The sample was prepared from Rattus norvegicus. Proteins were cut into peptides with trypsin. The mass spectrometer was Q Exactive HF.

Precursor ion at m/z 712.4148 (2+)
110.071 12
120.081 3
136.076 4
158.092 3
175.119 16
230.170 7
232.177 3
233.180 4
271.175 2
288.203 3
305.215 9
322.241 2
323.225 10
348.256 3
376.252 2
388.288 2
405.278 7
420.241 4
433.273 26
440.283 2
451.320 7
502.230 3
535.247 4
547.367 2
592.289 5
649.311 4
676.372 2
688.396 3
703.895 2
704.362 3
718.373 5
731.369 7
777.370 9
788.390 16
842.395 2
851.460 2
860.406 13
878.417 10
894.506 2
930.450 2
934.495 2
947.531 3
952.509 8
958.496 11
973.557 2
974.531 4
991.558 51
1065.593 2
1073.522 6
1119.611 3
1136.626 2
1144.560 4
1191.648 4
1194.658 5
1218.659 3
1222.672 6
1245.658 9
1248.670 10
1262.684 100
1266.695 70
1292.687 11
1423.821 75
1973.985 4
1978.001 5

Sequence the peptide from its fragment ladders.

The neutral mass of the precursor (m/z 712.4148, 2+) is 1422.815 Da.

y series (read from the C-terminus; start 19.018, water plus a proton):
y1 175.119: +156.101 = R
y2 288.203: +113.084 = L/I
y? 894.506: +606.303 = an unassigned stretch
y? 991.558: +97.052 = P
How far from the last y ion to MH+? 432.26 = Q with the terminal +304.21

The b-ion series, read from the N-terminus, with a start of 1.007 (one proton):
b1 433.273: +432.266 = Q with the terminal +304.21
b? 688.396: +255.123 = an unassigned stretch
b? 851.460: +163.064 = Y
b? 952.509: +101.049 = T
b? 1065.593: +113.084 = L/I
b? 1136.626: +71.033 = A
Last b ion to whole peptide (MH+, less water): 269.19 = possibly L/I + R

Joining the ladders at b 688.396 and y 894.506: 158.07 = possibly A + S, or G + T

Sequence with mass gaps: (+304.21)-QP[158.07]YTLALR. L is written for L/I.

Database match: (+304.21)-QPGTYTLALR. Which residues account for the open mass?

GT weighs 158.069, for the gap of 158.07.
The peptide's calculated mass is 1422.816 Da.

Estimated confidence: very strong
Marked peaks:
1423.821 → prec
991.558 → y9
433.273 → b1
175.119 → y1
305.215 → whole tag
952.509 → b6
405.278 → a1
974.531 → y9-NH3
136.076 → immonium Y
288.203 → y2
158.092 → y1-NH3
1119.611 → b8-NH3
688.396 → b4
1136.626 → b8
851.460 → b5
271.175 → y2-NH3
894.506 → y8
1065.593 → b7
934.495 → b6-H2O